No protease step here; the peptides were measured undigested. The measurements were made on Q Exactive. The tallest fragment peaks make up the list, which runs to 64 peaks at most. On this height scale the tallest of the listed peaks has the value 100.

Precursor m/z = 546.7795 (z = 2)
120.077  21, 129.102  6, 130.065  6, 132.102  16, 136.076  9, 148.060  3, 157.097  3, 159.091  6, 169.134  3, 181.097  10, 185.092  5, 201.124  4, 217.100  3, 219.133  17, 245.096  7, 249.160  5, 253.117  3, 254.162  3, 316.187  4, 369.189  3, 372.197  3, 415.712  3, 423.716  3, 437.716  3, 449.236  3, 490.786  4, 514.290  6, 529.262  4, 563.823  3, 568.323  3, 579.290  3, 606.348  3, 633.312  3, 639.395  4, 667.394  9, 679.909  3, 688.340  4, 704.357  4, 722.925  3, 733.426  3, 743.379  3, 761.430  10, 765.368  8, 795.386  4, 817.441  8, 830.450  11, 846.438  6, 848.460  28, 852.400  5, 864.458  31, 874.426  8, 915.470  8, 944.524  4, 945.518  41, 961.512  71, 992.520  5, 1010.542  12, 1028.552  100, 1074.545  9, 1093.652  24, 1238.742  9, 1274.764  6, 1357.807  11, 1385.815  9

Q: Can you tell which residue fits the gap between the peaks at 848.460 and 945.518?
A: The gap comes to 97.058. The residue that fits is proline (P), residue mass 97.053.

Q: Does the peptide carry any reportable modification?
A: Yes, it is modified: oxidation on M1.

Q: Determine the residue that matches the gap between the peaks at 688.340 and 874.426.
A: The peaks are 186.086 apart, matching tryptophan (W) with residue mass 186.079.

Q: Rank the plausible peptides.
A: M[Oxidation]PSSRLWSL
Assignment confidence: very high
Other candidates: none

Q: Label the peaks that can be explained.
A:
- 132.10: y1
- 159.09: Imm-W
- 181.10: b2-CH4SO
- 201.12: y2-H2O
- 217.10: a2
- 219.13: y2
- 245.10: b2
- 437.72: b7²⁺
- 688.34: b6
- 761.43: y6
- 830.45: y7-H2O
- 848.46: y7
- 874.43: b7
- 945.52: y8

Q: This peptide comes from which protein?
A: Mitochondrial glutathione transporter SLC25A39 (SLC25A39, Q9BZJ4), residues 51 to 59.

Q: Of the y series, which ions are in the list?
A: y1, y2, y6, y7 and y8.

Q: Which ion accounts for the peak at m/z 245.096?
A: The signal at m/z 245.096 corresponds to b2, namely the first 2 residues (MP), charge 1+.